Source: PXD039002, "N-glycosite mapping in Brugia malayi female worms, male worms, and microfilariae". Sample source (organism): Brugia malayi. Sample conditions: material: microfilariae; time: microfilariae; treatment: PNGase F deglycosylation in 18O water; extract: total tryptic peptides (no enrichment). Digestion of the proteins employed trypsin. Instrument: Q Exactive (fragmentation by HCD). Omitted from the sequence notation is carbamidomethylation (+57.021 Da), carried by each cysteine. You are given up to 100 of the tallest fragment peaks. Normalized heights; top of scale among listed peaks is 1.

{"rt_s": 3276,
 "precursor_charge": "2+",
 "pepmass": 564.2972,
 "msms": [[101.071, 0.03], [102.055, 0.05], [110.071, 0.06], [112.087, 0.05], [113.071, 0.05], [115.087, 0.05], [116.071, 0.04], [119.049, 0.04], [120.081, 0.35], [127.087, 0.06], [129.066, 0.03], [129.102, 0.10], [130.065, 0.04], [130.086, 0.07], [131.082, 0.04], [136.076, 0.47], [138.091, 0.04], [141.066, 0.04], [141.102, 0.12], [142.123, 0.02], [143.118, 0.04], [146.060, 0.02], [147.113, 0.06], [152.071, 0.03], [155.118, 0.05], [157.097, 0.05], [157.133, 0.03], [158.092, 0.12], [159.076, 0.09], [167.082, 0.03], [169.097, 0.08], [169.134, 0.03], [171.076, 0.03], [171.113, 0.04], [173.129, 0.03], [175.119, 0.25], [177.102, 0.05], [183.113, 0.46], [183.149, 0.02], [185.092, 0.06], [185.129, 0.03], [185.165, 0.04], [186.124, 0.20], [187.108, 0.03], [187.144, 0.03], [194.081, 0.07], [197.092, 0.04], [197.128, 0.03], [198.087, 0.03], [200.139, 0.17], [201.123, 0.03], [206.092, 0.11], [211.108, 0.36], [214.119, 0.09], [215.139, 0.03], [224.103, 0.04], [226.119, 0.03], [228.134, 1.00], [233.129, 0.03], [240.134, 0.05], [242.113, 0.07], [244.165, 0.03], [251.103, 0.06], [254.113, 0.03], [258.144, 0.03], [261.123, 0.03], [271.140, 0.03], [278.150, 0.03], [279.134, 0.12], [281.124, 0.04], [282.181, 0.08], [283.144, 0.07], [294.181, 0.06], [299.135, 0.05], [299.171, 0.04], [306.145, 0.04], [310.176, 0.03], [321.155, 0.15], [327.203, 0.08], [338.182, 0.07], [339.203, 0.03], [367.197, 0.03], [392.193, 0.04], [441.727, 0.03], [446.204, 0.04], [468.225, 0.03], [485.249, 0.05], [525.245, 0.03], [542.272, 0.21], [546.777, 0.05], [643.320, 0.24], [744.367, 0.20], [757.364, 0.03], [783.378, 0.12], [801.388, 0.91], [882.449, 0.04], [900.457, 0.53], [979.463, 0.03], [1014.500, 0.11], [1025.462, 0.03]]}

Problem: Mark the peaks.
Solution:
mz,ion
175.119,y1
338.182,y2
485.249,y3
542.272,y4
643.320,y5
744.367,y6
801.388,y7
900.457,y8
1014.500,y9
228.134,b2
327.203,b3
158.092,y1-NH3
321.155,y2-NH3
468.225,y3-NH3
525.245,y4-NH3
783.378,y7-H2O
392.193,y7-H2O++
882.449,y8-H2O
441.727,y8-H2O++
211.108,b2-NH3
310.176,b3-NH3
367.197,b4-NH3
200.139,a2
129.102,int(VG-CO)
131.082,int(GT-CO)
141.066,int(GT-H2O)
157.097,int(VG)
159.076,int(GT)
186.124,int(NV-CO)
214.119,int(NV)
240.134,int(VGT-H2O)
258.144,int(VGT)
271.140,int(NVG)
306.145,int(TGF)
112.087,Imm-R-NH3
120.081,Imm-F
136.076,Imm-Y

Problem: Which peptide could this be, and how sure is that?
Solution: LNVGTTGFYR
Estimated confidence: 99%

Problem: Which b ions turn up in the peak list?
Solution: b2 and b3.

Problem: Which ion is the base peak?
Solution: m/z 228.134, ion b2, the first 2 residues (LN), charge 1+.

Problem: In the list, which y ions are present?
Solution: y1, y2, y3, y4, y5, y6, y7, y8 and y9.

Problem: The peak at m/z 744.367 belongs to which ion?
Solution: m/z 744.367 is y6: the last 6 residues (TTGFYR), charge 1+.